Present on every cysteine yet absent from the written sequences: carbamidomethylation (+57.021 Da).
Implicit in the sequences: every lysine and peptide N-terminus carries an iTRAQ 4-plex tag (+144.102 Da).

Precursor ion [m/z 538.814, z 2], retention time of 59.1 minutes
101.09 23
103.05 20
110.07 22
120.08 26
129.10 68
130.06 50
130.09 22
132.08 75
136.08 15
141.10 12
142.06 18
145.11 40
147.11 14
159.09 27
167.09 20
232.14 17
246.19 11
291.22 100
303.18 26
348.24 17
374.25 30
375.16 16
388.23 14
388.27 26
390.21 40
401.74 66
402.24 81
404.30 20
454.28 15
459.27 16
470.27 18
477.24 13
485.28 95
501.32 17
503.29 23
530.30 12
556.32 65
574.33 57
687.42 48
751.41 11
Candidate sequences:
* SAVVMGRGR, probable
Modified residues: only the fixed ones; Theoretical neutral mass: 1075.6042 Da; Explained intensity: 17%; Backbone bonds with an ion: 5 of 8; Source protein: Nonsense-mediated mRNA decay factor SMG8 (SMG8, Q8ND04); Location: 829-837; Protein's organism: Homo sapiens
Peaks accounted for: whole tag at 145.11, b1+ at 232.14, b2+ at 303.18, a3+ at 374.25, y3+ at 388.23, b3+ at 402.24, b4+ at 501.32

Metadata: This one is from Homo sapiens. Conditions of this sample: material: brain vessel tissue; groups in itraq mix: control and three intracranial aneurysm subgroups (pooled). Peptides were produced with trypsin as the protease. The spectra come from LTQ Orbitrap, and fragmentation was by HCD.